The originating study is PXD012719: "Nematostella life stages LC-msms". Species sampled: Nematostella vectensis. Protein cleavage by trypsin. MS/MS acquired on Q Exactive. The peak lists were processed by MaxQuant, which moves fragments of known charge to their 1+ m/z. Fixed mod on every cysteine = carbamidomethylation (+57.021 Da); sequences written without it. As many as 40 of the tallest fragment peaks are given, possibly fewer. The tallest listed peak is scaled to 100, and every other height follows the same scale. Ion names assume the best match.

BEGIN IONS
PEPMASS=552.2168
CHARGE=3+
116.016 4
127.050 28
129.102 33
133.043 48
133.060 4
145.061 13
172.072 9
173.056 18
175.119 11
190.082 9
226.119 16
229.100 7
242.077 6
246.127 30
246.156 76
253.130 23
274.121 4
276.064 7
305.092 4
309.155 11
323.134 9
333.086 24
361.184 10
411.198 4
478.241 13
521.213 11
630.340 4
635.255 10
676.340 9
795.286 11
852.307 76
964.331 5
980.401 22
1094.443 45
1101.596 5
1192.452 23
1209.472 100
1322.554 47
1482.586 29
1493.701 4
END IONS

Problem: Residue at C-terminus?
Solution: The residue is arginine (R).

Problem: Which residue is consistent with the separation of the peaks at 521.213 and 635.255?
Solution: For a gap of 114.042, the match is asparagine (N), with residue mass 114.043.

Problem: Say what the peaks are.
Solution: 175.119 (y1); 246.156 (y2); 361.184 (y3); 521.213 (y4); 635.255 (y5); 795.286 (y6); 852.307 (y7); 980.401 (y8); 1094.443 (y9); 1209.472 (y10); 1322.554 (y11); 1482.586 (y12); 173.056 (b2); 333.086 (b3); 1192.452 (y10-NH3); 145.061 (a2); 305.092 (a3); 246.127 (int CL-CO); 274.121 (int CL); 276.064 (int DC); 133.043 (imm C(cam))

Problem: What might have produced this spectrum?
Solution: GDCLDNKGCNCDAR, probability 99%